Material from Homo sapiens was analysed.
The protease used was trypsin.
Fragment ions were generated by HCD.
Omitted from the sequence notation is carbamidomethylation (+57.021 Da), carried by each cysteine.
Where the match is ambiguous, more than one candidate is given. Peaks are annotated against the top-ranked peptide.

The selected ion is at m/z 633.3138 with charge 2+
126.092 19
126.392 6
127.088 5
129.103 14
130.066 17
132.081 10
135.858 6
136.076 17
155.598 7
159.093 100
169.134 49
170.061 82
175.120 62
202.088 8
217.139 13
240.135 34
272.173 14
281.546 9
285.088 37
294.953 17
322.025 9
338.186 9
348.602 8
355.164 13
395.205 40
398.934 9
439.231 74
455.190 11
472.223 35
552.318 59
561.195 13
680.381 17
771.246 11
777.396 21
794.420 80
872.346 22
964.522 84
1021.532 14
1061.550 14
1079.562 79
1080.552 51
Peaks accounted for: immonium K(ac)-NH3 = 126.092, immonium Y = 136.076, immonium W = 159.093, y1 = 175.120, y2 = 338.186, y3 = 439.231, b3-NH3 = 455.190, b3 = 472.223, y4 = 552.318, y5 = 680.381, y6-NH3 = 777.396, y6 = 794.420, y7 = 964.522, y8-H2O = 1061.550, y8 = 1079.562
Possible sequences: {"WDK[Acetyl]NQITYR": "90%"}
Modified residues: acetylation on K3; Formula: C57H84N16O17; Theoretical neutral mass: 1264.6200 Da; Bond coverage: 8 of 8; Protein match: 72 kDa type IV collagenase (MMP2, P08253); Location: 119-127; Species: Homo sapiens